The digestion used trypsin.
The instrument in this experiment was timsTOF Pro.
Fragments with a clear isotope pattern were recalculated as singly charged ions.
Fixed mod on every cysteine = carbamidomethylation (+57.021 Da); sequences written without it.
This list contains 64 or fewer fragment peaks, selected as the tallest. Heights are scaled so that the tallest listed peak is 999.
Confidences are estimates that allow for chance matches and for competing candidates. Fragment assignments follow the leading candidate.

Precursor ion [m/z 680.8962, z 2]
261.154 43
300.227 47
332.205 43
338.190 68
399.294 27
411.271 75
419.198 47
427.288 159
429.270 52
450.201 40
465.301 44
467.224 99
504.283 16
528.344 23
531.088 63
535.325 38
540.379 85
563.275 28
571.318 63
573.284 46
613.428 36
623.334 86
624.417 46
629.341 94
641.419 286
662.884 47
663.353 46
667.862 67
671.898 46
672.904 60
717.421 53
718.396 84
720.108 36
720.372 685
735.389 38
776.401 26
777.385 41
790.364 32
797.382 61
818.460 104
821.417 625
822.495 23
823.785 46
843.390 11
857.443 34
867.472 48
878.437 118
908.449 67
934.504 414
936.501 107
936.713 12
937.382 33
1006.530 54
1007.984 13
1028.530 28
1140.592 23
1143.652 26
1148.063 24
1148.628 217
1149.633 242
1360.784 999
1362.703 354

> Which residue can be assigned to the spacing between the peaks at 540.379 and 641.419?
The gap comes to 101.040. The residue that fits is threonine (T), residue mass 101.048.

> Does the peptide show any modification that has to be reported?
Yes. The peptide carries the following: hydroxyisobutyrylation on K3.

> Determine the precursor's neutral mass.
1359.778 Da = 2 × (m/z − 1.00728).

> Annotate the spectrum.
a3 399.29, b3 427.29, internal K(+86.04)LT 429.27, y3-NH3 450.20, y3 467.22, b4 540.38, a5 613.43, b5 641.42, prec-H2O++ 671.90, y6 720.37, y7 821.42, y8 934.50, y9 1148.63, y9 isotope 1149.63, prec 1360.78

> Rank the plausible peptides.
{"LVK(+86.04)LTPGVEYR": "90%"}